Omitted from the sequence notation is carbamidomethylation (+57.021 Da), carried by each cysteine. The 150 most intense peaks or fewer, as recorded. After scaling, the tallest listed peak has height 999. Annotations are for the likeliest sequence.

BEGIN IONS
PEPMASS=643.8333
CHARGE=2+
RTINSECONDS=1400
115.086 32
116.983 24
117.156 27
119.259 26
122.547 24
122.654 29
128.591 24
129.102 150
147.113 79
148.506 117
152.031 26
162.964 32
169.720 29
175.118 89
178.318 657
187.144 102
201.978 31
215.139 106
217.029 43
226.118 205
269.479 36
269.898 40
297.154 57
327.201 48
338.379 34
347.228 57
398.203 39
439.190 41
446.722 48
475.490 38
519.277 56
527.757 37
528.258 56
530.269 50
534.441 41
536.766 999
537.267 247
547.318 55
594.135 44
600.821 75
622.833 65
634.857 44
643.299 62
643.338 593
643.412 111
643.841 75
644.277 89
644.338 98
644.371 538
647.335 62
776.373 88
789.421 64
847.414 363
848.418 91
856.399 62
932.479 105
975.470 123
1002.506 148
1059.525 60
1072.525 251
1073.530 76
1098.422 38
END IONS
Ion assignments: 147.113 y1, 347.228 y3, 519.277 y5, 647.335 y6, 776.373 y7, 847.414 y8, 975.470 y9, 1072.525 y10, 536.766 y10^2, 215.139 b2, 129.102 y1-H2O, 527.757 y10-H2O^2, 528.258 y10-NH3^2, 187.144 a2, 226.118 internal PQ, 297.154 internal PQA, 398.203 internal TPQA, 537.267 y10^2 iso1, 848.418 y8 iso1, 1073.530 y10 iso1
Rank 1: LTPQAEQGDSIK
Assignment confidence: 99%
Elemental formula: C54H91N15O21
Explained intensity: 45%
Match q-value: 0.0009
Precursor neutral mass: 1285.652 Da
Order taken from the database: L1-T2, G8-D9, S10-I11

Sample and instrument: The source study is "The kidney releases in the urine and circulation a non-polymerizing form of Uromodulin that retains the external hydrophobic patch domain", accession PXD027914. Conditions of this sample: organism: Homo sapiens; method: Orbitrap Fusion Lumos, trypsin digest, EThcD. Digestion protease: trypsin. Fragmentation: HCD.